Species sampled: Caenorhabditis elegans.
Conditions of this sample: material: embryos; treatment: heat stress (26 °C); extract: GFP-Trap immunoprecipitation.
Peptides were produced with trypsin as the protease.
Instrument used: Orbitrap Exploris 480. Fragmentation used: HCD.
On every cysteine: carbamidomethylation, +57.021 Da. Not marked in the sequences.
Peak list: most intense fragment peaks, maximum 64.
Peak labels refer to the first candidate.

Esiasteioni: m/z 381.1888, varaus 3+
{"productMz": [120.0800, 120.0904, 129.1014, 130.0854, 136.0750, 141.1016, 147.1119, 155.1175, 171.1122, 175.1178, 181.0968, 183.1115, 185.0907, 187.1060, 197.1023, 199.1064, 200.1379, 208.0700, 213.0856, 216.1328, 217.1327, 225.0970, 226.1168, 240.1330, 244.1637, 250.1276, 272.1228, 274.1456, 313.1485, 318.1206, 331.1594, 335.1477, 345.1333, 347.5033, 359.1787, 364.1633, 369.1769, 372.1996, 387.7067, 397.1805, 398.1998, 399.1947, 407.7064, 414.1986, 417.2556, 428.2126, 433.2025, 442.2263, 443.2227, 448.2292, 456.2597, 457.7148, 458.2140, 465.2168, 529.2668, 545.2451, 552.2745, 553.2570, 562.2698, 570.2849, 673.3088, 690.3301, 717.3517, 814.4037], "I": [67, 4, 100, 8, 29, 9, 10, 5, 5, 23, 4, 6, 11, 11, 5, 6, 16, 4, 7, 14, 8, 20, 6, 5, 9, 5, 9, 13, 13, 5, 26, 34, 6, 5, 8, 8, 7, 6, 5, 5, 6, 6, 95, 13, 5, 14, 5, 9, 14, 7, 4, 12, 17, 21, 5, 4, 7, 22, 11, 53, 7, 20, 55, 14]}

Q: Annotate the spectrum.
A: 175.1178 y1 +R, 335.1477 y2 +C, 448.2292 y3 +I, 562.2698 y4 +N, 690.3301 y5 +Q, 414.1986 y6^2 +H, 457.7148 y7^2 +S, 318.1206 y2-17, 545.2451 y4-17, 673.3088 y5-17, 200.1379 a2

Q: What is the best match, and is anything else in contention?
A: NLSHQNICR
Probability correct: 99%

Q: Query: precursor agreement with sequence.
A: The expected m/z is 381.1892, making the error -1.1 ppm.

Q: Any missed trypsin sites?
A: Zero.

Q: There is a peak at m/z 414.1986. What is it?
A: It is y6^2 at m/z 414.1986: the last 6 residues (HQNICR), charge 2+.

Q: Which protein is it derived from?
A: Maternal embryonic leucine zipper kinase (pig-1, U4PR86), residues 63 to 71.